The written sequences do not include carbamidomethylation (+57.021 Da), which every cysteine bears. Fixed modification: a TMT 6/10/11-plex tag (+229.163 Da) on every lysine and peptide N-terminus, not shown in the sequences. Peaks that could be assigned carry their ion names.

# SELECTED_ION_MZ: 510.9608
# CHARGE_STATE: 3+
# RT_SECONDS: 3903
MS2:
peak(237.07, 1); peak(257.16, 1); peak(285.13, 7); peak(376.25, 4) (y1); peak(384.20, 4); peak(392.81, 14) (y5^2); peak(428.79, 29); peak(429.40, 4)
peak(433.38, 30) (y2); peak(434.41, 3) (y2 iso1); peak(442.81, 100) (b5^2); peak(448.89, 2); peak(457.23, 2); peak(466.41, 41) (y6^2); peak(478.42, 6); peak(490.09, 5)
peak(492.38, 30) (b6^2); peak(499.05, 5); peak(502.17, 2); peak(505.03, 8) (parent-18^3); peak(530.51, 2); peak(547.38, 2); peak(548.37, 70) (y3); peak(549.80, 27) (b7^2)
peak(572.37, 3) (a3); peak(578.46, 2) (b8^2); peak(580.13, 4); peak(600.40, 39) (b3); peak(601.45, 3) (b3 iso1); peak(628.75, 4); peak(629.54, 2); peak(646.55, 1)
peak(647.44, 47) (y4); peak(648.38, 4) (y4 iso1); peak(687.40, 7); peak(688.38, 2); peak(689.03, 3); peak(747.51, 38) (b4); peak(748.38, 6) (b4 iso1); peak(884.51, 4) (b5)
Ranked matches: {"IQEFHVDGK": 0.99}
Mods: only the fixed ones | Calculated monoisotopic mass: 1529.8608 Da | Mass error: -0.1 ppm | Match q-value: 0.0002 | Taxon: Homo sapiens | Residues the ladder does not order: I1-E3

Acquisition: The origin of the sample is Homo sapiens. Recorded for this sample: run type: fraction series; strain: Jurkat; material: cells; health: T-cell acute lymphoblastic leukemia cell line; time: 4 hours; tmt channels: vehicle (DMSO) x3, ALV1 1 µM, ALV2 1 µM; fraction: 22. The enzyme used for digestion was trypsin. Which instrument and fragmentation? Orbitrap Fusion Lumos and CID. The fragment scans are low resolution (about ±0.5 m/z).